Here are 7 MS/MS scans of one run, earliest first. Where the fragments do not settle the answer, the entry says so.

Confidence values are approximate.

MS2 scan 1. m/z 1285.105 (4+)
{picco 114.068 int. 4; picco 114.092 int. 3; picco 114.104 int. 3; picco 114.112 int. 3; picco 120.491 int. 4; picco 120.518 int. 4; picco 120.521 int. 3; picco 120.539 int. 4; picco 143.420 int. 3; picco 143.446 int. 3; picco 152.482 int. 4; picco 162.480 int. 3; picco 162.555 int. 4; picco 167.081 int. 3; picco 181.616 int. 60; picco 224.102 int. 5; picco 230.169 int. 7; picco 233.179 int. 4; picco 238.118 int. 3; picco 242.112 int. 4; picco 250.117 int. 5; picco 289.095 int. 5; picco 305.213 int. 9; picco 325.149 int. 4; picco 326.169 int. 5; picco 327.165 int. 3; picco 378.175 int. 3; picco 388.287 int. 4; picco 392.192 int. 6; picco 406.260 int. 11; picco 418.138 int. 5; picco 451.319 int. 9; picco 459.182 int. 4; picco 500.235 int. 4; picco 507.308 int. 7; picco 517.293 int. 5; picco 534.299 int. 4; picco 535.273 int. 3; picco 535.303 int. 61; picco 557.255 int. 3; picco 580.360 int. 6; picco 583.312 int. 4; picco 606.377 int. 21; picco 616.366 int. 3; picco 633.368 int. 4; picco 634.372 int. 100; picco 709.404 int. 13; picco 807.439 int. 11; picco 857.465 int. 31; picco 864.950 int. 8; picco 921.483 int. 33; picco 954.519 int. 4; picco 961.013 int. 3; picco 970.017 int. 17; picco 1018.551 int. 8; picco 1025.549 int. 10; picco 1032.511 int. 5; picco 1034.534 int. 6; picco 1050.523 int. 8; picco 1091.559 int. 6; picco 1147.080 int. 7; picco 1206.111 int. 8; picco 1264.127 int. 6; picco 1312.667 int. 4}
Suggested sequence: (tmtpro)-TEVPGS(ph)PAGTEGNC(cam)QEATGPSTVDTQNEPLDMK(tmtpro)EPDEEK(tmtpro) (fairly high)
Labelled peaks:
451.32 y1
580.36 y2
709.40 y3
921.48 y5
1050.52 y6
807.44 y8(2+)
864.95 y9(2+)
970.02 y11(2+)
1034.53 y12(2+)
1091.56 y13(2+)
1206.11 y15(2+)
406.26 b1
535.30 b2
634.37 b3
1032.51 y6-H2O
961.01 y11-H2O(2+)
1147.08 y14-NH3(2+)
517.29 b2-H2O
616.37 b3-H2O
857.47 b6-H3PO4
954.52 b7-H3PO4
1025.55 b8-H3PO4
1312.67 b11-H3PO4
507.31 a2
606.38 a3
224.10 int GPS-H2O
242.11 int GPS
289.10 int C(cam)Q
326.17 int EVP
327.17 int PAGT
418.14 int C(cam)QE
459.18 int DTQN
500.24 int PSTVD
1018.55 int PLDMK(tmtpro)E
305.21 whole tag

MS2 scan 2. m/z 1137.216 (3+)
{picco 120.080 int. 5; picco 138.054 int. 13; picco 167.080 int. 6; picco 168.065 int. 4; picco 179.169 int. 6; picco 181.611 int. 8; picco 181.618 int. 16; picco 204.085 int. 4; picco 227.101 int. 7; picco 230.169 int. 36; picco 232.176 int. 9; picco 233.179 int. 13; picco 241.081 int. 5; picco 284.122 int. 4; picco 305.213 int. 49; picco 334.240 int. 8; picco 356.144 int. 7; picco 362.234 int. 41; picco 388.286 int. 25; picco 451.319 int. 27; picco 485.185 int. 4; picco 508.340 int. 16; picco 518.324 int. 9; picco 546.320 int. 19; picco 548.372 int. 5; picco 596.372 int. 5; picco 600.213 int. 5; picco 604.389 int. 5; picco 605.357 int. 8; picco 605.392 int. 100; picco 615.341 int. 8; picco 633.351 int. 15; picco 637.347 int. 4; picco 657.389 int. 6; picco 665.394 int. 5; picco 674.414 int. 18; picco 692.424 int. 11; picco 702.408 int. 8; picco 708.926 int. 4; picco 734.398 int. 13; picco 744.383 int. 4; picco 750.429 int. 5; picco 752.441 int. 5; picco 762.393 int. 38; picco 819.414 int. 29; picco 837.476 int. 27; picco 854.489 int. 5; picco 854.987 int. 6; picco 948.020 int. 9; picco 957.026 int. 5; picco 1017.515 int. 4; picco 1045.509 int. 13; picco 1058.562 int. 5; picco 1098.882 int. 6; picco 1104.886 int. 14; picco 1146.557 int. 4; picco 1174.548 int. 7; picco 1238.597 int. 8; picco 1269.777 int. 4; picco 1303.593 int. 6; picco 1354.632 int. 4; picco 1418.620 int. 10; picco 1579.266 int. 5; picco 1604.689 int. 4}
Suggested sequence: (tmtpro)-GPSSEGPEEEDGEGFSFK(tmtpro)YS(ph)PGK(tmtpro) (fairly high)
Labelled peaks:
451.32 y1
508.34 y2
605.39 y3
362.23 b1
546.32 b3
633.35 b4
762.39 b5
819.41 b6
1045.51 b8
1174.55 b9
1303.59 b10
1418.62 b11
1604.69 b13
674.41 y4-H3PO4
837.48 y5-H3PO4
1269.78 y6-H3PO4
708.93 y7-H3PO4(2+)
752.44 y8-H3PO4(2+)
854.49 y10-H3PO4(2+)
615.34 b4-H2O
744.38 b5-H2O
334.24 a1
518.32 a3
605.36 a4
734.40 a5
1017.52 a8
1146.56 a9
227.10 int PE
284.12 int EGP
356.14 int PEE
485.19 int PEEE
596.37 int K(tmtpro)Y
600.21 int PEEED
120.08 immonium F
305.21 whole tag
854.99 y10-H3PO4(2+) isotope

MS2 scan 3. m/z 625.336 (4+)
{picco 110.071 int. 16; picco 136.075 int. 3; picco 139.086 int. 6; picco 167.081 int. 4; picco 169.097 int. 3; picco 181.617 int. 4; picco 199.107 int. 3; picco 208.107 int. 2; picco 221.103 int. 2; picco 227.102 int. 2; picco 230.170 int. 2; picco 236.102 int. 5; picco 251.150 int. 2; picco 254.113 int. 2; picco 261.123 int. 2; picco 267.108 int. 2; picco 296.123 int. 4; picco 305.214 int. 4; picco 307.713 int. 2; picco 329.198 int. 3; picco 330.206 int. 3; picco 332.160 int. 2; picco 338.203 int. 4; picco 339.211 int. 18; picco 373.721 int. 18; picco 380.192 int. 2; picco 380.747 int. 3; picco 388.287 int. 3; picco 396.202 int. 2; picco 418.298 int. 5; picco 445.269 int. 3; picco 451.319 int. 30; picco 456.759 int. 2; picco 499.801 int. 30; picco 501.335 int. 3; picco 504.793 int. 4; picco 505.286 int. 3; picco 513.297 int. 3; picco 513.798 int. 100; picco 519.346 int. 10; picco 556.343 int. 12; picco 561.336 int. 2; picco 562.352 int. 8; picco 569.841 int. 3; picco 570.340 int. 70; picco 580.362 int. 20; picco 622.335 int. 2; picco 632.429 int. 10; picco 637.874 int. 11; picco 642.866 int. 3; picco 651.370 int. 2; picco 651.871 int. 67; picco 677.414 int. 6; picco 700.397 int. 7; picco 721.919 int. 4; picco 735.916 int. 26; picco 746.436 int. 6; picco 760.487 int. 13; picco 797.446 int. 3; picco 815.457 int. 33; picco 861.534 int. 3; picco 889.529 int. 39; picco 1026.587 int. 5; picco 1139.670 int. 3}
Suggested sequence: (tmtpro)-LTIQEHLYPAPSS(ph)PEK(tmtpro) (high)
Labelled peaks:
451.32 y1
580.36 y2
677.41 y3
339.21 y3(2+)
418.30 b1
519.35 b2
632.43 b3
760.49 b4
889.53 b5
1026.59 b6
513.80 b6(2+)
1139.67 b7
570.34 b7(2+)
651.87 b8(2+)
700.40 b9(2+)
735.92 b10(2+)
562.35 y2-H2O
330.21 y3-H2O(2+)
746.44 y4-H3PO4
373.72 y4-H3PO4(2+)
501.34 b2-H2O
504.79 b6-H2O(2+)
505.29 b6-NH3(2+)
561.34 b7-H2O(2+)
642.87 b8-H2O(2+)
861.53 a5
169.10 int PA
199.11 int PE-CO
227.10 int PE
251.15 int HL
261.12 int YP
267.11 int EH
332.16 int YPA
380.19 int EHL
110.07 immonium H
136.08 immonium Y
305.21 whole tag

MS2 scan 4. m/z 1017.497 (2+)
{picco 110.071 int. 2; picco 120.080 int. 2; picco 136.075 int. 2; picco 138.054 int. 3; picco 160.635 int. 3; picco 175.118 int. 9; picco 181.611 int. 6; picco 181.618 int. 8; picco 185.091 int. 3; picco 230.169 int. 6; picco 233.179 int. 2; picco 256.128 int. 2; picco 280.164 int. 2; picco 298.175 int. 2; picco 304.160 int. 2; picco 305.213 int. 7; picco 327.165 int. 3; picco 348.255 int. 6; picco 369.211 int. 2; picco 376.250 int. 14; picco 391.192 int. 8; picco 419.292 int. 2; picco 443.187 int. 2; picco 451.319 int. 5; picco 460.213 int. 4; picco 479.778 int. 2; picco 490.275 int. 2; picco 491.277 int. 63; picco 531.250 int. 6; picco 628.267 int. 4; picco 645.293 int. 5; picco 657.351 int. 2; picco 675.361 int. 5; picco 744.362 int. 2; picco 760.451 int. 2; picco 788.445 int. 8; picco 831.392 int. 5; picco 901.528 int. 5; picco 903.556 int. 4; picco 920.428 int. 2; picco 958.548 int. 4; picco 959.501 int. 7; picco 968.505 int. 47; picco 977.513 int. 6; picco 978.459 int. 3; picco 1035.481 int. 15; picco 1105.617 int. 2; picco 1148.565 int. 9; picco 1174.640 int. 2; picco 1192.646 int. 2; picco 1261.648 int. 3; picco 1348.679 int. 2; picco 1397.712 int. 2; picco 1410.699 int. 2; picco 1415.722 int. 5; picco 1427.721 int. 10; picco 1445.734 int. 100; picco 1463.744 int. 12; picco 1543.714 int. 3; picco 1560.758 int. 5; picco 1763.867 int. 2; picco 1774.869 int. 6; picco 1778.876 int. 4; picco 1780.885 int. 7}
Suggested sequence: (tmtpro)-ADPSLLGFSVNAS(ph)SER (fairly high)
Labelled peaks:
175.12 y1
304.16 y2
391.19 y3
1543.71 y14
376.25 b1
491.28 b2
675.36 b4
788.45 b5
901.53 b6
958.55 b7
1105.62 b8
1192.65 b9
460.21 y4-H3PO4
531.25 y5-H3PO4
645.29 y6-H3PO4
744.36 y7-H3PO4
831.39 y8-H3PO4
978.46 y9-H3PO4
1035.48 y10-H3PO4
1148.57 y11-H3PO4
1261.65 y12-H3PO4
1348.68 y13-H3PO4
1445.73 y14-H3PO4
1560.76 y15-H3PO4
657.35 b4-H2O
1174.64 b9-H2O
348.26 a1
760.45 a5
968.51 prec-H3PO4(2+)
185.09 int PS
280.16 int PSL-H2O
298.18 int PSL
120.08 immonium F
305.21 whole tag

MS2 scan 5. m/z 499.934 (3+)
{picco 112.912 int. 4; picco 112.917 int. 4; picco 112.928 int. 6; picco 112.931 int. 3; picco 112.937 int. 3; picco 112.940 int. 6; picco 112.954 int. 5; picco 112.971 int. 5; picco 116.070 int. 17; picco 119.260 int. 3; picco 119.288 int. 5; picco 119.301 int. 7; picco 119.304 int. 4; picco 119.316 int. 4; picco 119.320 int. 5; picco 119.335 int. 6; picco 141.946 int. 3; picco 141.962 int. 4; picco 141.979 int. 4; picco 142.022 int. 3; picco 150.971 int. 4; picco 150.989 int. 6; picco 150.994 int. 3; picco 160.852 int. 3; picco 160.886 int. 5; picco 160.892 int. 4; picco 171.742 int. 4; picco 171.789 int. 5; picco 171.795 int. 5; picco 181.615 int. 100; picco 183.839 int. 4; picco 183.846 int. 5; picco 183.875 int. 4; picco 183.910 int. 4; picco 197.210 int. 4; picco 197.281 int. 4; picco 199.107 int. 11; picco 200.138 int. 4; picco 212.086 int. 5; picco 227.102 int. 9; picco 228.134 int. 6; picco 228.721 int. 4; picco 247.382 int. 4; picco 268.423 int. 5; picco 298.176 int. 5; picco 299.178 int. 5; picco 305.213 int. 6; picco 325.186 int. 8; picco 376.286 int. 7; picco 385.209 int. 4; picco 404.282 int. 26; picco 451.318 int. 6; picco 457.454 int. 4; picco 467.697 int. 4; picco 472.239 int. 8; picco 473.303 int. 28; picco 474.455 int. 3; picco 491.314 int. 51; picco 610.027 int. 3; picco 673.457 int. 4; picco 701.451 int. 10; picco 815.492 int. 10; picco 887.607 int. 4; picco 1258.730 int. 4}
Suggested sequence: (tmtpro)-VSPLNLSSVT(ph)P (medium); else (tmtpro)-VSPLNLSS(ph)VTP (very low); else (tmtpro)-VSPLNLS(ph)SVTP (very low)
Labelled peaks (best match):
116.07 y1
404.28 b1
491.31 b2
701.45 b4
815.49 b5
199.11 y2-H3PO4
298.18 y3-H3PO4
385.21 y4-H3PO4
472.24 y5-H3PO4
473.30 b2-H2O
376.29 a1
673.46 a4
325.19 int PLN
305.21 whole tag

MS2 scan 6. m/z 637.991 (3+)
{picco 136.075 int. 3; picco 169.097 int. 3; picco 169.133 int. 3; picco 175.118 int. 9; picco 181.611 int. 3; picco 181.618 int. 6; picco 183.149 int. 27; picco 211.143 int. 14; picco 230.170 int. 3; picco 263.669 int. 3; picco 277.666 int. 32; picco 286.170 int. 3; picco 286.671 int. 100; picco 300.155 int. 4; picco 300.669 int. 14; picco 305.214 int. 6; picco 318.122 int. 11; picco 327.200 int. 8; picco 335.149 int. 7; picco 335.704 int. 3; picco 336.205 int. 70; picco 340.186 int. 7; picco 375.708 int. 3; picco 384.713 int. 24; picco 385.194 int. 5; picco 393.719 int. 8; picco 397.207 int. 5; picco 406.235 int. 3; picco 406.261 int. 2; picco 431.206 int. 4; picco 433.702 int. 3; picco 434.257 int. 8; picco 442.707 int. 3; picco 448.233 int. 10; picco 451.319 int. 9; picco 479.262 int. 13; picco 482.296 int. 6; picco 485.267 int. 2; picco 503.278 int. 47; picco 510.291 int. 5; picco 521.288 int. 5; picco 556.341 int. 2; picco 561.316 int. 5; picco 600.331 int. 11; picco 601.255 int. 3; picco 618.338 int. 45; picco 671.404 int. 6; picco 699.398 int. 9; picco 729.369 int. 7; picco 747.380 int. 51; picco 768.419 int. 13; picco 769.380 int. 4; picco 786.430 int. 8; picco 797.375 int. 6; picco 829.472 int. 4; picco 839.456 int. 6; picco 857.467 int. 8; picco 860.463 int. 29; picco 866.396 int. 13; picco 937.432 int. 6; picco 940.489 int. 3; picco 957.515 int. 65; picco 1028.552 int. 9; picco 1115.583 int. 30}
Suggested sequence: (tmtpro)-ES(ph)PVSAPLEGLIC(cam)R (high)
Labelled peaks:
175.12 y1
335.15 y2
448.23 y3
561.32 y4
618.34 y5
747.38 y6
860.46 y7
957.52 y8
479.26 y8(2+)
1028.55 y9
1115.58 y10
434.26 b1
601.26 b2
797.38 b4
318.12 y2-NH3
431.21 y3-NH3
729.37 y6-H2O
940.49 y8-NH3
503.28 b2-H3PO4
600.33 b3-H3PO4
699.40 b4-H3PO4
786.43 b5-H3PO4
866.40 b5-H2O
857.47 b6-H3PO4
937.43 b6-H2O
406.26 a1
769.38 a4
169.10 int AP
183.15 int PL-CO
211.14 int PL
300.16 int LEG
340.19 int PLE
397.21 int PLEG
510.29 int PLEGL
305.21 whole tag

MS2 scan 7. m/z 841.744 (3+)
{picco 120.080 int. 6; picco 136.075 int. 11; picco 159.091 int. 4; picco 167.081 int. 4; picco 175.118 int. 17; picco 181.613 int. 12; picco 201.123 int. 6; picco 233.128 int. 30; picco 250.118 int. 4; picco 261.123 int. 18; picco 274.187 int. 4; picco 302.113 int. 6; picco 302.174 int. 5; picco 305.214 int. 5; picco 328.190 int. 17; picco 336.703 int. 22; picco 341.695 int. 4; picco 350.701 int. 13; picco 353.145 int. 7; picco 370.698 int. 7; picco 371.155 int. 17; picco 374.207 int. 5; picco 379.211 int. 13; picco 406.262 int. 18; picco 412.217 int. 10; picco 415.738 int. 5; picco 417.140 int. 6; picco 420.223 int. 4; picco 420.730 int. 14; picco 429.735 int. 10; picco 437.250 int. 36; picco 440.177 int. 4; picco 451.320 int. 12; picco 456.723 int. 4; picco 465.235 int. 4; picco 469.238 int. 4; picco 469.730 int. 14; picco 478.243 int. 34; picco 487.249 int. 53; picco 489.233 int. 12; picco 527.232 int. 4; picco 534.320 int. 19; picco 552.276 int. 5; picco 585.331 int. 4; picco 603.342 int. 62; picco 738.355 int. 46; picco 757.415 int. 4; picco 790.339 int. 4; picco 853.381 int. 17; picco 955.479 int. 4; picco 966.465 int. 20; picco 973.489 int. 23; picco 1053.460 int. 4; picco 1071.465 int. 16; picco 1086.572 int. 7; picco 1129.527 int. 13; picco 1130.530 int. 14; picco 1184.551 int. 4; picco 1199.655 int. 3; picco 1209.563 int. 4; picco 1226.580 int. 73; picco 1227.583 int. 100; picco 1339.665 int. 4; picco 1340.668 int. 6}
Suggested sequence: (tmtpro)-TQS(ph)PGTDLLPYLDWDYVR (high)
Labelled peaks:
175.12 y1
274.19 y2
437.25 y3
552.28 y4
738.36 y5
853.38 y6
966.47 y7
1129.53 y8
1226.58 y9
1339.67 y10
406.26 b1
534.32 b2
1071.47 b7
1184.55 b8
420.22 y3-NH3
1209.56 y9-NH3
603.34 b3-H3PO4
757.42 b5-H3PO4
973.49 b7-H3PO4
1053.46 b7-H2O
1086.57 b8-H3PO4
1199.66 b9-H3PO4
233.13 int PY-CO
261.12 int PY
302.11 int DW
371.16 int PGTD
374.21 int LPY
417.14 int DWD
489.23 int PYLD
790.34 int PYLDWD
136.08 immonium Y
159.09 immonium W
305.21 whole tag
1130.53 y8 isotope
1227.58 y9 isotope
1340.67 y10 isotope

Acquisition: The biological source of the sample is Homo sapiens. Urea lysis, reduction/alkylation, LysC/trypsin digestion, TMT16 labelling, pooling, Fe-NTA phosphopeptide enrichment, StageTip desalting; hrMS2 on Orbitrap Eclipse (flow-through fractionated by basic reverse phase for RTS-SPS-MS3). Conditions of this sample: strain: RPE1; material: cells; tmt mix: wild type and Cdh1 mutant, barasertib and untreated. Cleaved with trypsin. Note that the data were acquired on Orbitrap Eclipse with HCD fragmentation.